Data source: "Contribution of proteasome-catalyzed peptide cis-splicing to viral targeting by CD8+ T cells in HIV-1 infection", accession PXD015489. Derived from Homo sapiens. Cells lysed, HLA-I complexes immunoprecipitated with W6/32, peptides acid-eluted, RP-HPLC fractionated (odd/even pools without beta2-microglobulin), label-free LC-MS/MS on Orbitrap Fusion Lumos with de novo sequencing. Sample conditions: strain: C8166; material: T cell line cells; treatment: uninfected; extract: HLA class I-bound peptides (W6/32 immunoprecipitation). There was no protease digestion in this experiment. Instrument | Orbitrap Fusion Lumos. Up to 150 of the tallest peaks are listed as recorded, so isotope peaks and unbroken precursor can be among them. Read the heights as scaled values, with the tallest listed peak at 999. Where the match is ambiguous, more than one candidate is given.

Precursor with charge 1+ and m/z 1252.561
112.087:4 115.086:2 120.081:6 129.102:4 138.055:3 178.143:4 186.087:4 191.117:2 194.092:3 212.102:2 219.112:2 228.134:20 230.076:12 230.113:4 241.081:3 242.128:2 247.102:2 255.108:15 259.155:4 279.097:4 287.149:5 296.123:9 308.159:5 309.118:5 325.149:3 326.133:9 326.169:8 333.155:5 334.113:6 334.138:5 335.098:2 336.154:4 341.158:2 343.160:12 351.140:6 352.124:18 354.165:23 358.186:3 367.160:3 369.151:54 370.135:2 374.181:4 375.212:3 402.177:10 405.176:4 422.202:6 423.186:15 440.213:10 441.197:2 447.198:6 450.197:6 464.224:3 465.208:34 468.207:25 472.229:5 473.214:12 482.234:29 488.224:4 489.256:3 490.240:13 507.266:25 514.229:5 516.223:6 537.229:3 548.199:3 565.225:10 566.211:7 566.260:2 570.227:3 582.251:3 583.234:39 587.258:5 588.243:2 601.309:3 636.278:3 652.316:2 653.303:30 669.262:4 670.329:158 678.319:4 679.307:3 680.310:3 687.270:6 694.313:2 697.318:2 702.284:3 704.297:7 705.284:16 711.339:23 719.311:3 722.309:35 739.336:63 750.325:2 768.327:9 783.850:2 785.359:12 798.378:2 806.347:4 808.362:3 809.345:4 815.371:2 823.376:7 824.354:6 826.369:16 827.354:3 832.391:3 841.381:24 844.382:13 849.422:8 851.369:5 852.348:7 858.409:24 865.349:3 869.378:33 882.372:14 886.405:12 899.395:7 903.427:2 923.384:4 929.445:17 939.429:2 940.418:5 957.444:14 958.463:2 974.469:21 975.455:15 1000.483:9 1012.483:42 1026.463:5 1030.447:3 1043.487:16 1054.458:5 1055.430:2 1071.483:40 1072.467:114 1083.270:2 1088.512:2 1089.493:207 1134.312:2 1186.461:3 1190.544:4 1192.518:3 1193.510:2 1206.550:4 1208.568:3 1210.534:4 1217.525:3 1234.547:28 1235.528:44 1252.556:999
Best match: [-17.0265]-QELNDRFANY
Estimated probability: 99%
Modifications: cyclisation to pyroglutamate on the N-terminus; Measured neutral mass: 1251.554 Da; Order taken from the database: Q1-E2
Peak identities: p+ at 1252.556; y5+ at 670.329; b6+ at 739.336; p-NH3+ at 1235.528; y8+ at 1012.483; b9+ at 1071.483; b5+ at 583.234; b6-NH3+ at 722.309; b7-NH3+ at 869.378; y5-NH3+ at 653.303; p-H2O+ at 1234.547; b4+ at 468.207; a7+ at 858.409; b3+ at 354.165; a6+ at 711.339; LN internal at 228.134; a8+ at 929.445; a9+ at 1043.487; b8+ at 957.444; y7-NH3+ at 882.372; DRFA internal at 490.240; y6+ at 785.359; b7+ at 886.405; LND internal at 343.160; ND internal at 230.076; b5-H2O+ at 565.225; a4+ at 440.213; y2+ at 296.123; y6-NH3+ at 768.327; a3+ at 326.169; y7+ at 899.395; b5-NH3+ at 566.211; F immonium at 120.081; y4+ at 514.229; b8-NH3+ at 940.418; FAN internal at 333.155; b9-NH3+ at 1054.458; AN internal at 186.087; R-NH3 immonium at 112.087; RFAN internal at 489.256; RFA internal at 375.212; b2+ at 241.081; y3+ at 367.160; FA internal at 219.112; b8-H2O+ at 939.429; FA-CO internal at 191.117